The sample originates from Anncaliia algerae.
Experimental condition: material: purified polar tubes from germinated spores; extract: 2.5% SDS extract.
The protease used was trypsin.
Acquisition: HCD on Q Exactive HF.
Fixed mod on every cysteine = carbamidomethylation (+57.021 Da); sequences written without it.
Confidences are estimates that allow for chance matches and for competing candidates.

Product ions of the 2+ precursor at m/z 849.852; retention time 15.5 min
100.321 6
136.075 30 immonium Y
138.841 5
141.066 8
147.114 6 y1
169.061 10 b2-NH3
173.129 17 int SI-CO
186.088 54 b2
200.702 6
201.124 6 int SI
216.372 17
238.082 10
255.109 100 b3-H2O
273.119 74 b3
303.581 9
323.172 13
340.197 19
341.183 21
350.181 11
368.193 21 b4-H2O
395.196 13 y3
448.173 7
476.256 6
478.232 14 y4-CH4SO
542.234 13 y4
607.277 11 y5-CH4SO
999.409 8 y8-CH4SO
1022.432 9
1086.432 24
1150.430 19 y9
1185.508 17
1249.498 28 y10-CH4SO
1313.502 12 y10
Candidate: ANSIYSDNYEM[Oxidation]TM[Oxidation]K
Confidence in the match: 99%
Formula: C70H107N17O28S2
Theoretical neutral mass: 1697.6913 Da
Backbone bonds with an ion: 7 of 13
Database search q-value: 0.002
From protein: 60S ribosomal protein L8 (H312_03262, A0A059EX71)
Location: 185-198
Organism: Anncaliia algerae
Observed mass: 1697.689 Da